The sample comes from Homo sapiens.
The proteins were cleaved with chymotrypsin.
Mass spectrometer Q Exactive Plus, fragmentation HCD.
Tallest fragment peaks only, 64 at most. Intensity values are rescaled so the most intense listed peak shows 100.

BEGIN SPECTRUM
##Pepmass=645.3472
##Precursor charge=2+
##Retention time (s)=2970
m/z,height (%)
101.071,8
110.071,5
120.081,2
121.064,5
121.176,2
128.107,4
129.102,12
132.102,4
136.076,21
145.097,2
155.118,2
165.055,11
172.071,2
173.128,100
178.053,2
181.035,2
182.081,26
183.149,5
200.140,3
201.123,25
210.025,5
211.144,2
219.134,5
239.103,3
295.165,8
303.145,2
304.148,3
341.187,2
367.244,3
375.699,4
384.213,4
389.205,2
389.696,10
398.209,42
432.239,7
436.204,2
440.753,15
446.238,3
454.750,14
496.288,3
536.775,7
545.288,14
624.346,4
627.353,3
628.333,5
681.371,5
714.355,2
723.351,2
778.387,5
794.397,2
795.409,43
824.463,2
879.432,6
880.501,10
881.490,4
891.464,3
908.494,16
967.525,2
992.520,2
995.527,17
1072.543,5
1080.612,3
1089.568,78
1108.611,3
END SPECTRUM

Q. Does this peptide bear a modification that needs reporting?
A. No, there is none to report.

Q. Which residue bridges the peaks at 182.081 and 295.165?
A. The spacing of 113.084 matches leucine or isoleucine (L/I), whose residue mass is 113.084.

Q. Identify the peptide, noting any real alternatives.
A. TVPIREQGNIY (firm, 99%)

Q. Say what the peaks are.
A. {"a2": 173.128, "y9": 1089.568, "y1": 182.081, "b2": 201.123, "Imm-Y": 136.076, "b9": 995.527, "y9²⁺": 545.288, "Imm-Q": 101.071, "y2": 295.165, "y9-NH3²⁺": 536.775, "b8-H2O²⁺": 432.239, "y7": 879.432, "internal-PI-CO": 183.149, "y9-NH3": 1072.543, "internal-PIREQG": 681.371, "b8": 881.490, "internal-PIREQ": 624.346, "a10": 1080.612, "internal-PIR": 367.244, "internal-PIRE": 496.288, "b10": 1108.611, "y8": 992.520, "b7": 824.463, "a9": 967.525, "internal-GN": 172.071, "internal-PI": 211.144}

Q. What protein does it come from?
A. Caveolin-1 (CAV1, Q03135), residues 15 to 25.

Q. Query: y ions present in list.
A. y1, y2, y7, y8 and y9.